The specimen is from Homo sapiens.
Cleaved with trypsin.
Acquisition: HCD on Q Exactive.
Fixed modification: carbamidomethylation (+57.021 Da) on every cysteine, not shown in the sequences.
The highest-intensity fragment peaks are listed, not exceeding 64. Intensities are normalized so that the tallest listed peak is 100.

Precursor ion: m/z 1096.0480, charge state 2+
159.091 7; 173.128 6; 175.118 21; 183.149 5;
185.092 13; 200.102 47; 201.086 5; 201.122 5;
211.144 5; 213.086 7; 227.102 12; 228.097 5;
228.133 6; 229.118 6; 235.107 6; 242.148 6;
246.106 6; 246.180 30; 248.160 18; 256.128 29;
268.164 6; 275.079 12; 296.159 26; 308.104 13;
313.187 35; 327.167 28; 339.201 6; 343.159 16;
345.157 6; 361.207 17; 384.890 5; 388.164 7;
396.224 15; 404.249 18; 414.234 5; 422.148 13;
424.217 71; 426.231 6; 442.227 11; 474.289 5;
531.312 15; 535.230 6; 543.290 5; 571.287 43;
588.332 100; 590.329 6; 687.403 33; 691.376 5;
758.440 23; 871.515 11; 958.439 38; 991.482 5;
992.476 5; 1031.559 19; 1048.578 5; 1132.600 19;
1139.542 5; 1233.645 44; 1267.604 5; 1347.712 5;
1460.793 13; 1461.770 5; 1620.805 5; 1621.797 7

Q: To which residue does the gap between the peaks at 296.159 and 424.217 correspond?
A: gap=128.058; residue=glutamine (Q); residue mass=128.059

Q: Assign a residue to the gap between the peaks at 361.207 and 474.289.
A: A gap of 113.082 fits leucine or isoleucine (L/I), residue mass 113.084.

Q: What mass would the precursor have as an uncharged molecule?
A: Neutral mass = 2 × (m/z − 1.00728) = 2190.081 Da.

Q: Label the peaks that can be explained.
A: y2 (246.180) | y3 (361.207) | y4 (474.289) | y5 (531.312) | y6 (588.332) | y7 (687.403) | y8 (758.440) | y9 (871.515) | y10 (1031.559) | y11 (1132.600) | y12 (1233.645) | y15 (1620.805) | b3 (296.159) | b4 (424.217) | b5 (571.287) | b8 (958.439) | a3 (268.164) | a4 (396.224) | a5 (543.290) | internal AQ (200.102) | internal LD-CO (201.122) | internal NI (228.133) | internal LD (229.118) | internal CN (275.079) | internal FC (308.104) | internal LAQ (313.187) | internal GGLD (343.159) | internal CLA (345.157) | internal CNI (388.164) | internal FCN (422.148) | internal FCNI (535.230) | y15 isotope (1621.797)

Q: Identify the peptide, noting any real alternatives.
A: (-17.03)-QLAQFCNITTCLAVGGLDVK, firm